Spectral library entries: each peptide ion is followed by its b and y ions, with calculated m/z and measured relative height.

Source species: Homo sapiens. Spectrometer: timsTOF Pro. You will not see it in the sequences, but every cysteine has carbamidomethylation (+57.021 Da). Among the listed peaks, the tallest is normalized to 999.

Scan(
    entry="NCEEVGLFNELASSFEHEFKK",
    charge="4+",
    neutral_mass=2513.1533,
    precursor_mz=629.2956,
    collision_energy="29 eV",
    mz_values=np.array([404.123, 526.264, 533.166, 569.780, 605.299, 632.234, 661.841, 688.378, 689.256, 726.362, 783.383, 802.340, 856.918]),
    intensity_values=np.array([397, 779, 485, 771, 918, 309, 360, 294, 573, 999, 617, 323, 478]),
    ion=["b(3)", "y(8)++", "b(4)", "y(9)++", "y(10)++", "b(5)", "y(11)++", "y(5)", "b(6)", "y(12)++", "y(13)++", "b(7)", "y(14)++"]
)

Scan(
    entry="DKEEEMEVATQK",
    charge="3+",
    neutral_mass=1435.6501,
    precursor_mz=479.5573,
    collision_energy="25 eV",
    mz_values=np.array([244.129, 373.172, 447.256, 468.229, 502.214, 546.325, 631.257, 675.367, 762.297, 1064.493]),
    intensity_values=np.array([477, 865, 159, 496, 465, 490, 445, 897, 999, 732]),
    ion=["b(2)", "b(3)", "y(4)", "y(8)++", "b(4)", "y(5)", "b(5)", "y(6)", "b(6)", "y(9)"]
)

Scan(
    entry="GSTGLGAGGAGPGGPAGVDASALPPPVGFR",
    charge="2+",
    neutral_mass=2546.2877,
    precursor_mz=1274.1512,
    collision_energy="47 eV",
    mz_values=np.array([658.315, 672.383, 769.436, 786.374, 940.448, 1226.653]),
    intensity_values=np.array([999, 398, 407, 524, 223, 369]),
    ion=["b(9)", "y(6)", "y(7)", "b(11)", "b(13)", "y(12)"]
)

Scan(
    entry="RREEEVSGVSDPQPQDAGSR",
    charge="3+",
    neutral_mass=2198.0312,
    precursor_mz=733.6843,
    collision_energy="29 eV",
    mz_values=np.array([319.172, 390.210, 400.206, 505.237, 579.263, 622.797, 730.348, 735.353, 955.459, 1157.518, 1244.587]),
    intensity_values=np.array([418, 734, 529, 171, 77, 709, 316, 999, 794, 666, 743]),
    ion=["y(3)", "y(4)", "b(6)++", "y(5)", "y(11)++", "b(11)++", "y(7)", "b(13)++", "y(9)", "y(11)", "b(11)"]
)

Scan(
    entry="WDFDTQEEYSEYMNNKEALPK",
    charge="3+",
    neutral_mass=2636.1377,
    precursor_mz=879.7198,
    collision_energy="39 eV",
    mz_values=np.array([557.329, 564.209, 604.311, 665.257, 668.832, 712.348, 793.315, 913.510, 922.922, 986.951, 1168.523, 1207.614, 1226.036, 1423.689]),
    intensity_values=np.array([276, 674, 658, 593, 723, 577, 227, 634, 812, 528, 999, 309, 690, 463]),
    ion=["y(5)", "b(4)", "y(10)++", "b(5)", "y(11)++", "y(12)++", "b(6)", "y(8)", "y(15)++", "y(16)++", "y(19)++", "y(10)", "y(20)++", "y(12)"]
)

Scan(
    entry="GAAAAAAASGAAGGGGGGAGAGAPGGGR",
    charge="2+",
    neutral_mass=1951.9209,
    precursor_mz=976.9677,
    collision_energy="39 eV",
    mz_values=np.array([342.177, 443.236, 555.289, 770.379, 841.416, 941.455, 1510.699]),
    intensity_values=np.array([999, 715, 839, 506, 691, 728, 592]),
    ion=["b(5)", "y(5)", "b(8)", "b(11)", "b(12)", "y(13)", "b(23)"]
)

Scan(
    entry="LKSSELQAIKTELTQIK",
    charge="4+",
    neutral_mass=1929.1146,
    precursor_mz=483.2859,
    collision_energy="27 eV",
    mz_values=np.array([242.186, 329.218, 329.692, 429.240, 480.790, 489.303, 545.293, 572.850, 602.387, 658.377, 731.430, 832.477, 970.557]),
    intensity_values=np.array([70, 515, 999, 273, 453, 351, 453, 445, 796, 937, 273, 624, 367]),
    ion=["b(2)", "b(3)", "b(6)++", "b(8)++", "y(8)++", "y(4)", "b(5)", "y(10)++", "y(5)", "b(6)", "y(6)", "y(7)", "b(9)"]
)

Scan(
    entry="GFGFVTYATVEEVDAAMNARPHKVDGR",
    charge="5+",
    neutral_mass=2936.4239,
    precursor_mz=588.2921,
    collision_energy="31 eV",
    mz_values=np.array([232.140, 347.167, 446.236, 482.775, 518.294, 574.331, 575.315, 609.303, 640.836, 676.354, 711.390, 711.873, 769.386, 808.442, 818.920, 883.442, 944.451, 947.963, 1083.540]),
    intensity_values=np.array([461, 775, 506, 403, 448, 243, 474, 544, 525, 845, 295, 563, 852, 608, 455, 999, 384, 391, 403]),
    ion=["y(2)", "y(3)", "y(4)", "y(8)++", "y(9)++", "y(5)", "y(10)++", "b(6)", "y(11)++", "y(12)++", "y(6)", "y(13)++", "y(14)++", "y(7)", "y(15)++", "y(16)++", "b(9)", "y(17)++", "y(20)++"]
)